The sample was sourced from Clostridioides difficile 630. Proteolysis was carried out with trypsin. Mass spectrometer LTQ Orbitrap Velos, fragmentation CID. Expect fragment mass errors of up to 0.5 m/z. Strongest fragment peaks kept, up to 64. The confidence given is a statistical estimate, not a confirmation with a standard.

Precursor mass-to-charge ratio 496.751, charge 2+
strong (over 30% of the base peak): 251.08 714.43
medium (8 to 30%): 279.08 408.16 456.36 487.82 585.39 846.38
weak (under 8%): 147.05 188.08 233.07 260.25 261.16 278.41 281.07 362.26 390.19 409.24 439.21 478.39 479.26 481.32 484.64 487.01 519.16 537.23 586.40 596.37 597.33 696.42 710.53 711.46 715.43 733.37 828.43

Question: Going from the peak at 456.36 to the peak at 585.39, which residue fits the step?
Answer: With a residue mass of 129.04, glutamate (E) matches the gap of 129.03.

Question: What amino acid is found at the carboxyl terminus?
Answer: K, lysine.

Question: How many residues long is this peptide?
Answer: Peptide length = 8 residues.

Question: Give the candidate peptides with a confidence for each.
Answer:
1. DYEEPVIK [0.99]

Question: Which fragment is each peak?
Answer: {"a2": 251.08, "y2": 260.25, "b2": 279.08, "b3-H2O": 390.19, "b3": 408.16, "b3 M+1": 409.24, "y4": 456.36, "precursor-H2O++": 487.82, "b4-H2O": 519.16, "b4": 537.23, "y5": 585.39, "y5 M+1": 586.40, "y6-H2O": 696.42, "y6": 714.43, "b6": 733.37, "b7-H2O": 828.43, "b7": 846.38}

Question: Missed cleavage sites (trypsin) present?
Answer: Missed cleavages: none.

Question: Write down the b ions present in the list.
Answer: b2, b3, b4, b6 and b7.

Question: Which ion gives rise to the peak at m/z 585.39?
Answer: What appears at m/z 585.39 is y5, namely the last 5 residues (EPVIK), charge 1+.